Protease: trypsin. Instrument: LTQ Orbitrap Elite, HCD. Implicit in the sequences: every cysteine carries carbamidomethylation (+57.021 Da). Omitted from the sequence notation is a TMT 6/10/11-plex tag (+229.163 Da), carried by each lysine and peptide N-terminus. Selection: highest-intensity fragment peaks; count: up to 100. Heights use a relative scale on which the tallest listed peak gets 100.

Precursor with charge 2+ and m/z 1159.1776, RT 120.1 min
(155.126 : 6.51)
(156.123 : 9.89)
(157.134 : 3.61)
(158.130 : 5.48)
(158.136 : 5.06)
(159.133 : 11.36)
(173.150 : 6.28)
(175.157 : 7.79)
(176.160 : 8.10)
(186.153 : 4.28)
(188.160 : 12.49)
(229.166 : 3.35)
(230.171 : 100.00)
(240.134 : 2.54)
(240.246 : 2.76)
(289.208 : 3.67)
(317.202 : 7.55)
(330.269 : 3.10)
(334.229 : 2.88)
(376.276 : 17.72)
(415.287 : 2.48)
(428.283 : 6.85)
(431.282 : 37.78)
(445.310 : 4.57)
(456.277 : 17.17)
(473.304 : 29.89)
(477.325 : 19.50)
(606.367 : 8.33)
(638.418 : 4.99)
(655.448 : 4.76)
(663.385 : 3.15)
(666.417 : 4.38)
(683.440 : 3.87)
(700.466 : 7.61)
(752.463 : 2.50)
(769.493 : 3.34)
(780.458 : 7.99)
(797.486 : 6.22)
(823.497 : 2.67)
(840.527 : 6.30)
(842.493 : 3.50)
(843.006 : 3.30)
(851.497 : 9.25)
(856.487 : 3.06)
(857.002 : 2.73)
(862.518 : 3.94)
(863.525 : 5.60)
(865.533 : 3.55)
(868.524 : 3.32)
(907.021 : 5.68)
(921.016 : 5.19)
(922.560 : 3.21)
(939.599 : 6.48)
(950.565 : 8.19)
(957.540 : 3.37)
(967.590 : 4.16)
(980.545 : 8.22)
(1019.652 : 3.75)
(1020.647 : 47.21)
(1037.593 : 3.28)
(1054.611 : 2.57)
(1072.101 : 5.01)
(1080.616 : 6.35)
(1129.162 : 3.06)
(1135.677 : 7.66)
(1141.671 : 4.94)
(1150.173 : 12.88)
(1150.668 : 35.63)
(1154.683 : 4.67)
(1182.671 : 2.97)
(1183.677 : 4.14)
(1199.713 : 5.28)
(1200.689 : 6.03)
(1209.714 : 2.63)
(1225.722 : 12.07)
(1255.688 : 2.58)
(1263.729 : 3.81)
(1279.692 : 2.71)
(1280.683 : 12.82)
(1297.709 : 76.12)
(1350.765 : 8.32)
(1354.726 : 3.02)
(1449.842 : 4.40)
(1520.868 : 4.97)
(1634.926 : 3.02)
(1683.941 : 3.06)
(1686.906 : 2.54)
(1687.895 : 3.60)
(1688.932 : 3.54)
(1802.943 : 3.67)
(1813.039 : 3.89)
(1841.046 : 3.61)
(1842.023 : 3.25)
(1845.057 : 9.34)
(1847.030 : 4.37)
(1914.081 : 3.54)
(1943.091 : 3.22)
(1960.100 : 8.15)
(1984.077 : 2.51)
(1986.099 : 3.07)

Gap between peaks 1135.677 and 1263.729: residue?
It works out to 128.052, which fits glutamine (Q) (residue mass 128.059).

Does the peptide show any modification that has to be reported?
Modifications to report: none.

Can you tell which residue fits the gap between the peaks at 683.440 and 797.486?
The interval measures 114.046 and matches asparagine (N), residue mass 114.043.

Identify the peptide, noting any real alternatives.
SRPLNAVSQDGKETK
Posterior probability: 99%

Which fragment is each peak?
{"whole tag": 230.171, "b10": 1297.709, "y5": 1020.647, "prec-NH3^2+": 1150.668, "b2": 473.304, "y2": 477.325, "y1": 376.276, "b2-NH3": 456.277, "prec-H2O^2+": 1150.173, "b10-NH3": 1280.683, "y13": 1845.057, "b6-NH3": 851.497, "y3": 606.367, "y8": 1350.765, "b7-NH3": 950.565, "b5-NH3": 780.458, "y6": 1135.677, "b1": 317.202, "a7": 939.599, "a6": 840.527, "b5": 797.486, "b13^2+": 921.016, "y10": 1520.868, "a4": 655.448, "a9": 1154.683, "a2": 445.310, "y9": 1449.842, "b4-NH3": 666.417, "b7": 967.590, "b9 isotope": 1183.677, "a13": 1813.039, "b4": 683.440, "y7": 1263.729, "a1": 289.208, "b13": 1841.046, "a5": 769.493, "b6": 868.524, "b8-NH3": 1037.593, "b12^2+": 856.487, "y11": 1634.926, "b11": 1354.726, "b9": 1182.671, "b10-H2O": 1279.692, "b8": 1054.611, "internal GK": 415.287}

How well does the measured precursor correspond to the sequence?
m/z (calc) = 1159.1758; error = +1.6 ppm.

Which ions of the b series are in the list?
b1, b2, b4, b5, b6, b7, b8, b9, b10, b11, b12 and b13.

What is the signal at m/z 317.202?
The annotation at m/z 317.202 is b1, which stands for the first residue (S), charge 1+.